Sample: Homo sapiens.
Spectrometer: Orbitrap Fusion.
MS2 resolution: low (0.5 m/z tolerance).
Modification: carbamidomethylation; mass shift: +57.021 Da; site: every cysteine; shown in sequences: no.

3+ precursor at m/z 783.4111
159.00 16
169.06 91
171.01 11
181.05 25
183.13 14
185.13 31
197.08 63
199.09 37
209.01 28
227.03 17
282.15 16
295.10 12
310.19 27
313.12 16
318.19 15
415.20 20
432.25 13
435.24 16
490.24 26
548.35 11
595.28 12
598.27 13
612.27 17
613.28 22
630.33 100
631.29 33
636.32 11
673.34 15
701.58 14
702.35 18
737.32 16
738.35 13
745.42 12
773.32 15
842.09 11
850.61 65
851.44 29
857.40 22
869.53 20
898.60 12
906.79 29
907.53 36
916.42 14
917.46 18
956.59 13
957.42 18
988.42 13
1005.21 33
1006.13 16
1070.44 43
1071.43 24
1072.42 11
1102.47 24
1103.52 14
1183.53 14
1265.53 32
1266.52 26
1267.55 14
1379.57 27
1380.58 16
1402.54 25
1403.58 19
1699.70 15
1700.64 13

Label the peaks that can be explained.
  199.09 a2
  209.01 b2-H2O
  227.03 b2
  318.19 y2
  432.25 y3
  612.27 y5-H2O
  613.28 y5-NH3
  630.33 y5
  631.29 y5 isotope
  737.32 b13-H2O²⁺
  850.61 y15²⁺
  857.40 y8
  906.79 y16²⁺
  956.59 y17²⁺
  988.42 y9
  1005.21 y18²⁺
  1102.47 y10
  1103.52 y10 isotope
  1265.53 y11
  1266.52 y11 isotope
  1402.54 y12
  1403.58 y12 isotope
  1699.70 y15
  1700.64 y15 isotope

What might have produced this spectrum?
EPIPVLPTVHYNMGGIPTNYK[+8.0142] (99%)